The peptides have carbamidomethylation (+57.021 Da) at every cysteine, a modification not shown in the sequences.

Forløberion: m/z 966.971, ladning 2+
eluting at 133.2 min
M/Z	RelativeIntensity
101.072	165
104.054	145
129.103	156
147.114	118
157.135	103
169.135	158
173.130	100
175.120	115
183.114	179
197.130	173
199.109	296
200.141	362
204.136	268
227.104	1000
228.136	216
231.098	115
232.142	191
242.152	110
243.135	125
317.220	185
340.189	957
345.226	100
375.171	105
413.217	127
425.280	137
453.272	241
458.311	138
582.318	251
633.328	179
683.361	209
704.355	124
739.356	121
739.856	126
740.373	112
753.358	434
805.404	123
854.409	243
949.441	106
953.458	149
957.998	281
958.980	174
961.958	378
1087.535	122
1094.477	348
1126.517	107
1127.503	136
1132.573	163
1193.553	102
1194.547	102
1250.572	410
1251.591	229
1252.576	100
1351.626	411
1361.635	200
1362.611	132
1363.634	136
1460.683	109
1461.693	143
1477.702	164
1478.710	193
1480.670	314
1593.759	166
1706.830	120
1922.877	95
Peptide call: PELLETGVECTASNDLGK
Reliability: 0.99
Close rivals: none found
Elemental formula: C80H133N21O32S; Monoisotopic mass: 1931.9146 Da; Explained intensity: 49%; Protein: Cell surface glycoprotein MUC18 (MCAM, P43121); Location: 490-507; Neutral mass: 1931.927 Da
Fragment annotation: [(147.114, "y1"), (204.136, "y2"), (317.220, "y3"), (633.328, "y6"), (704.355, "y7"), (805.404, "y8"), (1094.477, "y10"), (1193.553, "y11"), (1250.572, "y12"), (1351.626, "y13"), (1480.670, "y14"), (1593.759, "y15"), (1706.830, "y16"), (227.104, "b2"), (340.189, "b3"), (453.272, "b4"), (582.318, "b5"), (683.361, "b6"), (129.103, "y1-H2O"), (199.109, "a2"), (425.280, "a4"), (231.098, "ET internal"), (243.135, "EL internal"), (1194.547, "y11 M+1")]

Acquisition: Sample source (organism): Homo sapiens. Sample details: material: cell line; strain: TYKNU. Precursor fragmentation: HCD.